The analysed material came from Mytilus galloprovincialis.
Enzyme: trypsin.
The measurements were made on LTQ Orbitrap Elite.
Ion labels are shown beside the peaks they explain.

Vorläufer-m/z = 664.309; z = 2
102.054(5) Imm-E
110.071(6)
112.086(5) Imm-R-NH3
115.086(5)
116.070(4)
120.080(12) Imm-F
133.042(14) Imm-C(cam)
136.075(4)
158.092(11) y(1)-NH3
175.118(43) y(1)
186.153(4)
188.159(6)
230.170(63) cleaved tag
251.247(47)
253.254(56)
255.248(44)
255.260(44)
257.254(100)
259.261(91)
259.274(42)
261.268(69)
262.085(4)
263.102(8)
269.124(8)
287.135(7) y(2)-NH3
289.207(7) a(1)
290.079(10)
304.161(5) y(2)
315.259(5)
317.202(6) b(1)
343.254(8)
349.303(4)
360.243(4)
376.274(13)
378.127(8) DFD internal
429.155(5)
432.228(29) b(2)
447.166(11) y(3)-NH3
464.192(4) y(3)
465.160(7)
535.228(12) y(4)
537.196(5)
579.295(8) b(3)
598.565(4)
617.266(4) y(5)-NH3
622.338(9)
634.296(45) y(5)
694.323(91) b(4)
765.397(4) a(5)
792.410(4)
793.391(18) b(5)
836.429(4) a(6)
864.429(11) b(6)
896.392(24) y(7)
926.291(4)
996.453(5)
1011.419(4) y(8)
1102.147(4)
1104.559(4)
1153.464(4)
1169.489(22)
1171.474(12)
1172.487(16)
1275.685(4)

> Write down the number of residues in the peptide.
Length: 9 residues.

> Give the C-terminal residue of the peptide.
R = arginine.

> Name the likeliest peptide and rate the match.
[TMT6plex]-SDFDVAC[Carbamidomethyl]ER
Reliability: near certain, 99%